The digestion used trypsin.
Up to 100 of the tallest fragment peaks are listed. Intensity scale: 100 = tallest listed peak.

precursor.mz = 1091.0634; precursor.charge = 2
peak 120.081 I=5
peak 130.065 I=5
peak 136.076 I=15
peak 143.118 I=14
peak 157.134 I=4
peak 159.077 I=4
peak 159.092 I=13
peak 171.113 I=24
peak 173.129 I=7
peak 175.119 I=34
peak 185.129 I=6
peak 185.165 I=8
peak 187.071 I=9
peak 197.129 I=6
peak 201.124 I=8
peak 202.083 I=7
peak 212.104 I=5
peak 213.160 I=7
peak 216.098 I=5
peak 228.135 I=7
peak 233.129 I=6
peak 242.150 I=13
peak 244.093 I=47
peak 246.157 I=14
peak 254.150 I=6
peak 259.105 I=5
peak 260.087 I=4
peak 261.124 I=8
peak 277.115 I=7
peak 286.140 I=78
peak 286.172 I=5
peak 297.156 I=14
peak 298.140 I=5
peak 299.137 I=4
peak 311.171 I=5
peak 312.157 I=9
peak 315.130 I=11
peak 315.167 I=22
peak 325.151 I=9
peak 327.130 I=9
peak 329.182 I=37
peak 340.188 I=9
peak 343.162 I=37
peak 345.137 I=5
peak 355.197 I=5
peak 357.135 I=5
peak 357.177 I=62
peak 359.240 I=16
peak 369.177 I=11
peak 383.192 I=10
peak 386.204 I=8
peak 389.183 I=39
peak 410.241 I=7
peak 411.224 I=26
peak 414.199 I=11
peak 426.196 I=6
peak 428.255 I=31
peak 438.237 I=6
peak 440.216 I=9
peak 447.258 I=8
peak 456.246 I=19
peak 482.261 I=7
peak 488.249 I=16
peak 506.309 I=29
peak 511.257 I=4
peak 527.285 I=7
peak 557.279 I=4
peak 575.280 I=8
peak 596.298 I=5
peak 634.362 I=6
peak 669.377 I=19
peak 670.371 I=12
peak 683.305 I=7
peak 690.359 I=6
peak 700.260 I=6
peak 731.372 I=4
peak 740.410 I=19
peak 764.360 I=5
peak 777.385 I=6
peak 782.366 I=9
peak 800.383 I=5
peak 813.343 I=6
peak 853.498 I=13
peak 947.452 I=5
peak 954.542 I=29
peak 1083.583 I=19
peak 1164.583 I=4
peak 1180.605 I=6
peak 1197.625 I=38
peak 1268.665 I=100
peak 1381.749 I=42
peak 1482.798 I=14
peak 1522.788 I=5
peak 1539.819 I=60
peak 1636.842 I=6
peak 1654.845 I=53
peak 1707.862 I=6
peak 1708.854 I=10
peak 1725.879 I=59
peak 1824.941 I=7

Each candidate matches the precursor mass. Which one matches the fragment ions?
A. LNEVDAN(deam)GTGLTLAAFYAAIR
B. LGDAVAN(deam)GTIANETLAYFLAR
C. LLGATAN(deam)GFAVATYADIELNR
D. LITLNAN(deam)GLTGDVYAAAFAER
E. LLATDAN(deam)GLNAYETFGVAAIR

Select B (LGDAVAN(deam)GTIANETLAYFLAR).

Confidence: near certain
Assignments: immonium F at 120.08, immonium Y at 136.08, a2 at 143.12, int. IA-CO at 157.13, int. GT at 159.08, b2 at 171.11, y1 at 175.12, int. IA at 185.13, int. DA at 187.07, int. NE-CO at 216.10, int. AVA at 242.15, int. NE at 244.09, y2 at 246.16, b3 at 286.14, int. ANE at 315.13, a4 at 329.18, int. GDAV at 343.16, b4 at 357.18, y3 at 359.24, b5-H2O at 438.24, b5 at 456.25, y4 at 506.31, b6 at 527.29, y5 at 669.38, y6 at 740.41, b9-H2O at 782.37, b9 at 800.38, y7 at 853.50, y8 at 954.54, y9 at 1083.58, y10-NH3 at 1180.61, y10 at 1197.63, y11 at 1268.67, y12 at 1381.75, y13 at 1482.80, y14-NH3 at 1522.79, y14 at 1539.82, y15-H2O at 1636.84, y15 at 1654.85, y16-H2O at 1707.86, y16-NH3 at 1708.85, y16 at 1725.88, y17 at 1824.94